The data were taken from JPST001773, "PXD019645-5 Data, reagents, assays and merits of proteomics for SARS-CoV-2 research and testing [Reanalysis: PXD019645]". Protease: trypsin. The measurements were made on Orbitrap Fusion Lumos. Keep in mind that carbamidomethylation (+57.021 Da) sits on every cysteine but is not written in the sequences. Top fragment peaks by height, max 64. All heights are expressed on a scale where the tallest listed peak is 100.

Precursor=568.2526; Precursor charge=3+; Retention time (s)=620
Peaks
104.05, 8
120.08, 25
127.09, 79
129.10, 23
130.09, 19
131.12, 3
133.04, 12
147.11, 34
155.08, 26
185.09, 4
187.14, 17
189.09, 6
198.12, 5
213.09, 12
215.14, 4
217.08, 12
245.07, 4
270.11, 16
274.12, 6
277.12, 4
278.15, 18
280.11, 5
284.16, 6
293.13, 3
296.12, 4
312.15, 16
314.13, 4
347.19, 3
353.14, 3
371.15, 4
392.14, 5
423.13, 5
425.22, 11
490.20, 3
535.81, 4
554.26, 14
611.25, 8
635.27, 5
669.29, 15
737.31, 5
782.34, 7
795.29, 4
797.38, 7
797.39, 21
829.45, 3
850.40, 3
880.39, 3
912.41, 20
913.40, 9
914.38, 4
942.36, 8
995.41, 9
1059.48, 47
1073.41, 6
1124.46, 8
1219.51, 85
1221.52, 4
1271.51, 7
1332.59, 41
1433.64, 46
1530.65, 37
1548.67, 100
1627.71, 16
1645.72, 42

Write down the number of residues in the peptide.
14 amino acid residues.

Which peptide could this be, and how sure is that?
GPDTLCFDKDEFMK (0.99)

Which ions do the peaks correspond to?
y1 +K 147.11, y2 +M 278.15, y3 +F 425.22, y4 +E 554.26, y5 +D 669.29, y6 +K 797.39, y7 +D 912.41, y8 +F 1059.48, y9 +C 1219.51, y10 +L 1332.59, y11 +T 1433.64, y12 +D 1548.67, y13 +P 1645.72, b2 +GP 155.08, b3 +D 270.11, b4 +T 371.15, y1-H2O 129.10, y1-NH3 130.09, y12-H2O 1530.65, y13-H2O 1627.71, b4-H2O 353.14, a2 127.09, int PD-CO 185.09, int TL-CO 187.14, int DT-CO 189.09, int PD 213.09, int TL 215.14, int DT 217.08, int DE 245.07, int LC 274.12, int EF 277.12, int PDT-H2O 296.12, int PDT 314.13, int DEF 392.14, int CFD 423.13, int DTLC 490.20, imm. M 104.05, imm. F 120.08, imm. C(cam) 133.04